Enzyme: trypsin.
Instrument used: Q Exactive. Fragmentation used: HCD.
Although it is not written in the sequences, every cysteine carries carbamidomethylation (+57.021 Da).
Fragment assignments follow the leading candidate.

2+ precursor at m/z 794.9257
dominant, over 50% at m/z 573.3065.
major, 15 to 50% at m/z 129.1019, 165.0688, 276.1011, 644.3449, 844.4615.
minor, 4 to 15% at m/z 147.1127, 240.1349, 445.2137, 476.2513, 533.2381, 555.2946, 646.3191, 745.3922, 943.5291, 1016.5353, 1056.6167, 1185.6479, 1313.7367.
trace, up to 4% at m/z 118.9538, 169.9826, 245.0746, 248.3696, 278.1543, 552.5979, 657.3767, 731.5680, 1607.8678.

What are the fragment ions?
[(147.1127, "y_1 +K"), (278.1543, "y_2 +M"), (476.2513, "y_4 +PT"), (573.3065, "y_5 +P"), (644.3449, "y_6 +A"), (844.4615, "y_8 +SL"), (943.5291, "y_9 +V"), (1056.6167, "y_10 +I"), (1185.6479, "y_11 +E"), (1313.7367, "y_12 +K"), (657.3767, "y_12^2+"), (276.1011, "b_2 +M[+15.9949]Q"), (533.2381, "b_4 +KE"), (646.3191, "b_5 +I"), (745.3922, "b_6 +V"), (1016.5353, "b_9 +SLA"), (129.1019, "y_1-18"), (555.2946, "y_5-18")]

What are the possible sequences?
M[+15.9949]QKEIVSLAPPTMK - 99%